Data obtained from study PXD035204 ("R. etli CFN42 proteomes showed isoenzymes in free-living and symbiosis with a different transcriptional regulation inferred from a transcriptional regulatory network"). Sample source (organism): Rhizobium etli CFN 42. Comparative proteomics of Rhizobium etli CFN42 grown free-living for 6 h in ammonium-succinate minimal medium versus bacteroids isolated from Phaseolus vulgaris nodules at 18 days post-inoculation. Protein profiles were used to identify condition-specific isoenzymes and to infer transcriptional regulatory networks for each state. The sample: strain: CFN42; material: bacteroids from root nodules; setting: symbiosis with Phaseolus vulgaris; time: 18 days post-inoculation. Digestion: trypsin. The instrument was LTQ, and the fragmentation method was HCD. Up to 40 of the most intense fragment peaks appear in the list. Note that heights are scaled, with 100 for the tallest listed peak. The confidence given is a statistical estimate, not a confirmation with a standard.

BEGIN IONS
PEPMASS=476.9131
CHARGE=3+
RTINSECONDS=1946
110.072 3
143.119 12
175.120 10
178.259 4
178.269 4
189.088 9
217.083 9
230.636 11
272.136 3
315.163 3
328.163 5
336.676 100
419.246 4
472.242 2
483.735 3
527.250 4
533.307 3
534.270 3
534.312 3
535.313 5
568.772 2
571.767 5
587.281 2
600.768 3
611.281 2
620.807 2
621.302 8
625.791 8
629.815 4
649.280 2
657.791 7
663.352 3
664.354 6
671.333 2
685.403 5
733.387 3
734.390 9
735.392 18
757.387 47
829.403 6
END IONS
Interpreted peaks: a_2 at 143.119, y_1 at 175.120, TD-CO internal at 189.088, TD internal at 217.083, y_3++ at 230.636, DR internal at 272.136, y_5-NH3++ at 328.163, y_5++ at 336.676, y_7++ at 472.242, y_9-NH3++ at 571.767, y_10-H2O++ at 620.807, y_10-NH3++ at 621.302, y_10++ at 629.815, b_7 at 757.387
Peptide candidates:
1. GIVTDRDPDRER, probable, 90%
Modified residues: none; Elemental formula: C57H97N21O22; Monoisotopic mass: 1427.7117 Da; Mass error: +4.0 ppm; Intensity explained: 66%; Bonds covered: 5 of 11; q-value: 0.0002; Source protein: D-amino acid dehydrogenase (dadA, Q2JYL0); Residues: 236-247; Protein's organism: Rhizobium etli
Another precursor seems to contribute: INM[Oxidation]SHASHDLMR (3+, m/z 476.56): y_3 at 419.246, y_4 at 534.270, y_5 at 671.333, y_7 at 829.403